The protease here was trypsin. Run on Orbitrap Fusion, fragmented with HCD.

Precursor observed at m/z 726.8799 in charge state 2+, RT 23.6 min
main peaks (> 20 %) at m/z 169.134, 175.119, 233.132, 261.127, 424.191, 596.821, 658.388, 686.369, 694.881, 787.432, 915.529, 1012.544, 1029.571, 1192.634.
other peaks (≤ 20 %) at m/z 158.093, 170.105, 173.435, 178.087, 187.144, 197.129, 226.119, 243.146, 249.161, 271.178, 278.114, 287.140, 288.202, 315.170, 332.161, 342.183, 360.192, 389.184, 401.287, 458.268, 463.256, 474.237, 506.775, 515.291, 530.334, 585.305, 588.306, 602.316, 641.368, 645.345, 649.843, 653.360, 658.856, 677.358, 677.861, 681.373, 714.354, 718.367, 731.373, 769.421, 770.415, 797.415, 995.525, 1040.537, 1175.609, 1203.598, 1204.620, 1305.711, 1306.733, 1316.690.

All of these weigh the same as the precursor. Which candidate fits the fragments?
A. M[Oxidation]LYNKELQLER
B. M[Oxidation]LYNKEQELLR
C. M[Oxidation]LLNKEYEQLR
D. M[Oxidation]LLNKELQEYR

B fits best. Number of matched b and y ions: 13 for A, 16 for B, 7 for C and 6 for D.

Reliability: 0.99
Fragment ions: a2 (233.132), y9 (1192.634), y8 (1029.571), y6 (787.432), y7 (915.529), y5 (658.388), prec-CH4SO 2+ (694.881), b2 (261.127), y1 (175.119), y9 2+ (596.821), b3 (424.191), y8-NH3 (1012.544), y9-NH3 (1175.609), y3 (401.287), b2-CH4SO (197.129), b3-CH4SO (360.192), y4 (530.334), y8 2+ (515.291), y9-NH3 2+ (588.306), y2 (288.202), y6-H2O (769.421), y10 2+ (653.360), int(YN) (278.114), y7 2+ (458.268), prec-NH3 2+ (718.367), y10 (1305.711), y5-NH3 (641.368), int(NK) (243.146), b6-H2O 2+ (389.184), y8-NH3 2+ (506.775), y2-NH3 (271.178), b6-CH4SO (731.373), b4-CH4SO (474.237), y1-NH3 (158.093)